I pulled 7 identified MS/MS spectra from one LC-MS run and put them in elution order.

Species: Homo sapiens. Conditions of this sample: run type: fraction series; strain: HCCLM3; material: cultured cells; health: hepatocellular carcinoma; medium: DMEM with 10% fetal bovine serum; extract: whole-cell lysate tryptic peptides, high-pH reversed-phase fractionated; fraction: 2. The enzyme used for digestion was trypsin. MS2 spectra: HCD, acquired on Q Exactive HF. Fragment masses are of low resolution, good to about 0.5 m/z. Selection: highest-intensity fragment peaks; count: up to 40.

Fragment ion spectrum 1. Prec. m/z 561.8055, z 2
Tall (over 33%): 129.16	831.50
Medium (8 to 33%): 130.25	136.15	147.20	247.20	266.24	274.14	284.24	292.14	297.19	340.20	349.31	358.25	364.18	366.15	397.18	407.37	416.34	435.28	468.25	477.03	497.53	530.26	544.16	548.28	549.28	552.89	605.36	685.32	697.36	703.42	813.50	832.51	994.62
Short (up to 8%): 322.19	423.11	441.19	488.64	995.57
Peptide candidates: {"KYPEHAIHK": "confident"}
Formula: C52H79N15O13
Calculated monoisotopic mass: 1121.5982 Da
Source protein: DNA replication licensing factor MCM5 (MCM5, P33992)
Protein's organism: Homo sapiens
Order not fixed by the main ion series: P3-E4
Fragment assignments:
m/z 129.16: y1-H2O
m/z 136.15: imm. Y
m/z 147.20: y1
m/z 266.24: y2-H2O
m/z 274.14: b2-H2O
m/z 284.24: y2
m/z 292.14: b2
m/z 397.18: y3
m/z 407.37: y7-H2O^2
m/z 416.34: y7^2
m/z 468.25: y4
m/z 552.89: precursor-H2O^2
m/z 605.36: y5
m/z 813.50: y7-H2O
m/z 831.50: y7
m/z 832.51: y7+i
m/z 994.62: y8
m/z 995.57: y8+i

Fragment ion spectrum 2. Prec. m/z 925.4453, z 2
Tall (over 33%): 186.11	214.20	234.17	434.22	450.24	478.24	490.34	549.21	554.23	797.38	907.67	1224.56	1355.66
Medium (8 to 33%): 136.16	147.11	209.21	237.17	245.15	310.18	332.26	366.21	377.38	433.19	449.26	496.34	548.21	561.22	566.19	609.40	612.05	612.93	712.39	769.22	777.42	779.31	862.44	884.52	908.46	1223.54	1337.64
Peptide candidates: {"QTQHAVEGDC[Carbamidomethyl]DIHVLK": "probable"}
Formula: C77H124N24O27S
Calculated monoisotopic mass: 1848.8788 Da
Source protein: Alpha-2-HS-glycoprotein (AHSG, P12763)
Protein's organism: Bos taurus
Order not fixed by the main ion series: Q1-H4, V6-D9, C10-D11, H13-L15
Fragment assignments:
m/z 147.11: y1
m/z 478.24: b4-NH3 or y4-H2O
m/z 496.34: y4
m/z 548.21: b5-H2O
m/z 549.21: b5-NH3
m/z 566.19: b5
m/z 609.40: y5
m/z 777.42: b7-NH3
m/z 884.52: y7
m/z 1223.54: b11-H2O
m/z 1337.64: b12-NH3 or y12-H2O
m/z 1355.66: y12

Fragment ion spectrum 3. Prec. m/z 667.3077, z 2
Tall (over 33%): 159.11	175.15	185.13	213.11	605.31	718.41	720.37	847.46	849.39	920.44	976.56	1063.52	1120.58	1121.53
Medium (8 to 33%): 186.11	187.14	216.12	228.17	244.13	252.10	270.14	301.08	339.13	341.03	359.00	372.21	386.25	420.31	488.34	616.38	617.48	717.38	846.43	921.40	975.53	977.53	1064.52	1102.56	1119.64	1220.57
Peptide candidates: {"LGGWAEDGQSASR": "confident"}
Formula: C55H84N18O21
Calculated monoisotopic mass: 1332.6058 Da
Source protein: Autophagy-related protein 9A (ATG9A, Q7Z3C6)
Protein's organism: Homo sapiens
Order not fixed by the main ion series: G8-Q9, S10-S12
Fragment assignments:
m/z 159.11: imm. W
m/z 175.15: y1
m/z 228.17: b3
m/z 244.13: y2-H2O
m/z 386.25: a4
m/z 420.31: y4
m/z 605.31: y6
m/z 720.37: y7
m/z 849.39: y8
m/z 920.44: y9
m/z 921.40: y9+i
m/z 1220.57: y12

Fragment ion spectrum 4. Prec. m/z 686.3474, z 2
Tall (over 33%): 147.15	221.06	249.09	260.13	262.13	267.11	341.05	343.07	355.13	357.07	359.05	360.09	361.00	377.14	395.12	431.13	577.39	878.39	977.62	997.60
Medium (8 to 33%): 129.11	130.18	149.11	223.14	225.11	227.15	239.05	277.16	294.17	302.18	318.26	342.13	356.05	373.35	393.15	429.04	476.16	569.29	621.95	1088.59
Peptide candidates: {"EHQVGEDGFLLK": "confident"}
Formula: C61H94N16O20
Calculated monoisotopic mass: 1370.6830 Da
Order not fixed by the main ion series: G5-D7, G8-F9
Fragment assignments:
m/z 129.11: y1-H2O
m/z 147.15: y1
m/z 239.05: a2
m/z 249.09: b2-H2O
m/z 260.13: y2
m/z 267.11: b2
m/z 373.35: y3
m/z 377.14: b3-H2O
m/z 395.12: b3
m/z 476.16: b4-H2O
m/z 577.39: y5
m/z 621.95: y11^2
m/z 878.39: y8
m/z 977.62: y9
m/z 1088.59: y10-NH3

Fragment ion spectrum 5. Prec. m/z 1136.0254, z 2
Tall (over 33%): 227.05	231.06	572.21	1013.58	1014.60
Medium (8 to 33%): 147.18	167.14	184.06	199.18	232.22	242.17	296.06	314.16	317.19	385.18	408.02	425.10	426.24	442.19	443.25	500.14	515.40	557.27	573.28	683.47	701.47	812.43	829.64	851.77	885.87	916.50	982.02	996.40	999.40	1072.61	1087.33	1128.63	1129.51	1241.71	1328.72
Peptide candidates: {"QMPESEGPSSLDPSQEGPTGLK": "confident"}
Formula: C94H151N25O38S
Calculated monoisotopic mass: 2270.0373 Da
Source protein: Sequestosome-1 (SQSTM1, Q13501)
Protein's organism: Homo sapiens
Order not fixed by the main ion series: Q1-S5, E6-S9, P18-T19, G20-L21
Fragment assignments:
m/z 147.18: y1
m/z 242.17: b2-H2O
m/z 317.19: y3
m/z 515.40: y5
m/z 572.21: y6
m/z 573.28: b5
m/z 683.47: y7-H2O
m/z 701.47: y7
m/z 812.43: y8-NH3
m/z 829.64: y8
m/z 916.50: y9
m/z 1013.58: y10
m/z 1014.60: y10+i
m/z 1128.63: y11
m/z 1129.51: y11+i
m/z 1241.71: y12
m/z 1328.72: y13

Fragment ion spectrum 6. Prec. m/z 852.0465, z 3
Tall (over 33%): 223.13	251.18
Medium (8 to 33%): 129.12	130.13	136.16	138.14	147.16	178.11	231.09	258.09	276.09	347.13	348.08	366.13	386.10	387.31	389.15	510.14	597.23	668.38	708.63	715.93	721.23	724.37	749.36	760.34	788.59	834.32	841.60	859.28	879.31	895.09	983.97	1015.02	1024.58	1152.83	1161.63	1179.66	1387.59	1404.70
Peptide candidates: {"HIDC[Carbamidomethyl]AYVYQNEHEVGEAIQEK + a sodium ion in place of a proton (+21.982 Da) (site open)": "probable"}
Source protein: Aldo-keto reductase family 1 member B10 (AKR1B10, O60218)
Protein's organism: Homo sapiens
Fragment assignments:
m/z 129.12: y1-H2O
m/z 130.13: y1-NH3
m/z 136.16: imm. Y
m/z 147.16: y1
m/z 223.13: a2
m/z 251.18: b2
m/z 258.09: y2-H2O
m/z 276.09: y2
m/z 366.13: b3
m/z 597.23: b5
m/z 760.34: b6
m/z 859.28: b7
m/z 983.97: b16^2
m/z 1015.02: y17^2
m/z 1024.58: y9
m/z 1152.83: y19^2
m/z 1161.63: y10
m/z 1387.59: y12-NH3
m/z 1404.70: y12

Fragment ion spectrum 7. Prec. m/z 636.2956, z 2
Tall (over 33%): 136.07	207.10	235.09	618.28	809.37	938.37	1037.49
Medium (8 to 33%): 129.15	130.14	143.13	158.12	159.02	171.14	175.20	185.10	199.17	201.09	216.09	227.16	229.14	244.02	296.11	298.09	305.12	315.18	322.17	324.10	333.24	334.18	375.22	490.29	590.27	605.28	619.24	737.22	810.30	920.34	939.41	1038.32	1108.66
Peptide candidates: {"YAVEGFN[Deamidated]DSLR": "confident"}
Formula: C56H82N14O20
Calculated monoisotopic mass: 1270.5830 Da
Source protein: Dehydrogenase/reductase SDR family member 9 (DHRS9, Q9BPW9)
Protein's organism: Homo sapiens
Order not fixed by the main ion series: G5-F6, S9-L10
Fragment assignments:
m/z 158.12: y1-NH3
m/z 175.20: y1
m/z 207.10: a2
m/z 235.09: b2
m/z 334.18: b3
m/z 375.22: y3
m/z 490.29: y4
m/z 605.28: y5
m/z 809.37: y7
m/z 810.30: y7+i
m/z 920.34: y8-H2O
m/z 938.37: y8
m/z 939.41: y8+i
m/z 1037.49: y9
m/z 1038.32: y9+i
m/z 1108.66: y10